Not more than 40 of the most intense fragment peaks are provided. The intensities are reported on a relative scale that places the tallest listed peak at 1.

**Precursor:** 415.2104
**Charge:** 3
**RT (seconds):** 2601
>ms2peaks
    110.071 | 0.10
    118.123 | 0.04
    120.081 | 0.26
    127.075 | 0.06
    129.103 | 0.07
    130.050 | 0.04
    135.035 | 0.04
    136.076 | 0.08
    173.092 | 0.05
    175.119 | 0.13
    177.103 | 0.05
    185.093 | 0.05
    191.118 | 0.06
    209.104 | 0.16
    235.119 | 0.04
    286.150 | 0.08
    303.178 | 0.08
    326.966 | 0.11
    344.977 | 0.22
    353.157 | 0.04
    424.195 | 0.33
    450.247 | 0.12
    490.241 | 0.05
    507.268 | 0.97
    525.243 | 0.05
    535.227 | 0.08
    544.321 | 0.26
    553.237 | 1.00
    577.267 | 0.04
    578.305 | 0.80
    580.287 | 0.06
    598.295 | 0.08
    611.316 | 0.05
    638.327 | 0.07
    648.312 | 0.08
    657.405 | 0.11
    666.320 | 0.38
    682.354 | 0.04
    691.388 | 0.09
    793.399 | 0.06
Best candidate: HASGAELAGFQR (0.99)
PTMs: none
Formula: C53H82N18O17
Calculated mass: 1242.6105 Da
Error: -0.9 ppm
Explained intensity: 75%
Bonds covered: 9 of 11
Protein match: Sterol regulatory element-binding protein 2 (SREBF2, Q12772)
Residues: 1002-1013
Organism: Homo sapiens
Peak labels:
110.071  Imm-H
120.081  Imm-F
175.119  y1
209.104  b2
286.150  y2-17
303.178  y2
353.157  b4
424.195  b5
450.247  y3
490.241  y4-17
507.268  y4
525.243  a6
535.227  b6-18
553.237  b6
578.305  y5
638.327  a7
648.312  b7-18
666.320  b7
691.388  y6

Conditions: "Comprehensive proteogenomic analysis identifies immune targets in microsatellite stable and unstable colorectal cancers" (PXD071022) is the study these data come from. Source species: Homo sapiens. Recorded for this sample: material: primary tumor tissue (colon); clinical group: colorectal adenocarcinoma; extract: HLA class I peptides (W6/32 immunoprecipitation). The peptides were measured without protease digestion. The instrument used was Orbitrap Ascend.